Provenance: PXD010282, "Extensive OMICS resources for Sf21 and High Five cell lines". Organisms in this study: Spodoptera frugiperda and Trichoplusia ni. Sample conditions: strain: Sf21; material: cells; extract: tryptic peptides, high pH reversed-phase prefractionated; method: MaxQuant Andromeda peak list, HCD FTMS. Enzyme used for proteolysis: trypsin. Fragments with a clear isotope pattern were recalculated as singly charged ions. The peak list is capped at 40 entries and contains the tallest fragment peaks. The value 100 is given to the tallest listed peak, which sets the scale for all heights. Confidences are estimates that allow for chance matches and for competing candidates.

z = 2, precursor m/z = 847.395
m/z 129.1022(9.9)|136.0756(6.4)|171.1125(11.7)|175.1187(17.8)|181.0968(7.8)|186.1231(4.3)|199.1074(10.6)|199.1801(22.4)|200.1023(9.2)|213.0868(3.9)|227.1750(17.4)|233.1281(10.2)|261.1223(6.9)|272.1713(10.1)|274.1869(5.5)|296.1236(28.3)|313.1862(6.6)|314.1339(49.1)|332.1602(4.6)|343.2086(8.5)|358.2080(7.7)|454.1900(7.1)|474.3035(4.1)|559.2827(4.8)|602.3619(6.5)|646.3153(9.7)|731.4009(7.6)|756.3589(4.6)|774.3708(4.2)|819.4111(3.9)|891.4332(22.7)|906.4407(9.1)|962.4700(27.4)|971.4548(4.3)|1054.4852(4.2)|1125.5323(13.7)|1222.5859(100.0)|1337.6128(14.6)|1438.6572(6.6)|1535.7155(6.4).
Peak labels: 136.0756 is imm Y; 171.1125 is internal-TP-CO; 175.1187 is y1; 181.0968 is internal-TP-H2O; 199.1074 is internal-TP; 213.0868 is internal-DP; 233.1281 is internal-PY-CO; 261.1223 is internal-PY; 274.1869 is y2; 296.1236 is internal-PTD-H2O; 314.1339 is internal-PTD; 332.1602 is internal-PYA; 454.1900 is b5-H2O; 474.3035 is y4; 602.3619 is y5; 731.4009 is y6; 891.4332 is y7; 962.4700 is y8; 1125.5323 is y9; 1222.5859 is y10; 1337.6128 is y11; 1438.6572 is y12; 1535.7155 is y13
Candidate: GTPTDPYAC(+57.02)EQTVVR [0.99]
Modifications: carbamidomethylation on C9
Molecular formula: C71H112N20O26S
Explained intensity: 73%
Precursor neutral mass: 1692.775 Da
Residues whose order the peaks leave open: G1-T2, T12-V13